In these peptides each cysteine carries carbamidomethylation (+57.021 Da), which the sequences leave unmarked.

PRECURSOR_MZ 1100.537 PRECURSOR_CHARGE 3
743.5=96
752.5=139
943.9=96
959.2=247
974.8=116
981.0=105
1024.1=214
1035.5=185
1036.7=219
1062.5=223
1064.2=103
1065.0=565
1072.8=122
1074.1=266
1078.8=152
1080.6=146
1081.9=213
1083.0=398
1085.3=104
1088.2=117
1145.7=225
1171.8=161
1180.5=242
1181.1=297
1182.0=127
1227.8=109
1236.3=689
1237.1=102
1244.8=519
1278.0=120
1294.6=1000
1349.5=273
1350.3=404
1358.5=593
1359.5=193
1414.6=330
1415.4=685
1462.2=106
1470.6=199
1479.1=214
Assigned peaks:
743.5 → y6
752.5 → y12++
1145.7 → y19++
1181.1 → y20++
1244.8 → y21++
1294.6 → y22++
1358.5 → y23++
1415.4 → y24++
1236.3 → y21-H2O++
Putative peptide: NDLQLQVQAEQDN[+0.9840]LADAEERCDQLIKNK
Probability correct: 0.15
Other possibilities: NDLQLQVQAEQ[+0.9840]DNLADAEERCDQLIKNK (confidence 0.05); NDLQLQVQAEQDNLADAEERCDQLIKNK as its M+1 isotope (confidence 0.05); NDLQLQVQ[+0.9840]AEQDNLADAEERCDQLIKNK (confidence 0.05)

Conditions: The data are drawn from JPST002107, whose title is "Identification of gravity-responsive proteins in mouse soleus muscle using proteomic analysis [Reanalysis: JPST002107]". The sample was obtained from Mus musculus. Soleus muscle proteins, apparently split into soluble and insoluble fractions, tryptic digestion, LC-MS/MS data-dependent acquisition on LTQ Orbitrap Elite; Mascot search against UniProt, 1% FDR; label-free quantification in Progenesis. Enzyme used for proteolysis: trypsin. Acquisition details: instrument LTQ Orbitrap Elite, fragmentation CID. MS2 resolution: low (0.5 m/z tolerance).